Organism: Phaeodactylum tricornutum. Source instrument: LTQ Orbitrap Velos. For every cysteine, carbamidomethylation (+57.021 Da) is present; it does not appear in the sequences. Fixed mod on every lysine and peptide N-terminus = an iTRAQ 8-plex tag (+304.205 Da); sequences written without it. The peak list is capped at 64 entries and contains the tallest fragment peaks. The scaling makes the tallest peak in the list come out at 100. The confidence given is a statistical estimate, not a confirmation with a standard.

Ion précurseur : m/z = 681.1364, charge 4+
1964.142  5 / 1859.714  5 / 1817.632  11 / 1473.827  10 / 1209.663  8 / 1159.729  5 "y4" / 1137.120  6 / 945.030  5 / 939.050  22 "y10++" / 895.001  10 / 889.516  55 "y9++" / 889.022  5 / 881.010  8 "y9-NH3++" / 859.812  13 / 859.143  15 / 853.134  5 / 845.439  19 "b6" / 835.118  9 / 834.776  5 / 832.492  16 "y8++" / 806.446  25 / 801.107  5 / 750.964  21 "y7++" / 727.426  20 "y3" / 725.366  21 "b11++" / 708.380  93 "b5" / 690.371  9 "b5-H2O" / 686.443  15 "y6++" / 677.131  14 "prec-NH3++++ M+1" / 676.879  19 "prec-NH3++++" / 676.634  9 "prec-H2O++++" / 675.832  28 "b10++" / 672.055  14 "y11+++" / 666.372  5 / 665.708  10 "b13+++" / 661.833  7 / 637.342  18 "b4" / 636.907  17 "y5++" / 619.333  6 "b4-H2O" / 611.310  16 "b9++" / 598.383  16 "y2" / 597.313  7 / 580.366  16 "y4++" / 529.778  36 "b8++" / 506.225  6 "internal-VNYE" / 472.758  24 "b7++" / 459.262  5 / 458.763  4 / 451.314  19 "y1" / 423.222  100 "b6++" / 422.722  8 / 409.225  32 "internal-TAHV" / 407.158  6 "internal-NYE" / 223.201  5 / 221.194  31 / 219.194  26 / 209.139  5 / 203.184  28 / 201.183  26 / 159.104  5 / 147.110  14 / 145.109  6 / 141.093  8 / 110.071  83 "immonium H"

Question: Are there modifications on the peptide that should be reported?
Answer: No.

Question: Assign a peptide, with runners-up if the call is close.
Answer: SSGTAHVNYEVIKEFK
Confidence in the match: near certain, 99%
Other candidates: n/a

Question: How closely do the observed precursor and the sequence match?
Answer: Calculation gives m/z 681.1389, hence an error of -3.7 ppm.

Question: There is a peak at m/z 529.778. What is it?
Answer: m/z 529.778 is identified as b8++, representing the first 8 residues (SSGTAHVN), charge 2+.

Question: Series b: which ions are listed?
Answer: b4, b5, b6, b7, b8, b9, b10, b11 and b13.

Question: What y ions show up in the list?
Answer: y1, y2, y3, y4, y5, y6, y7, y8, y9, y10 and y11.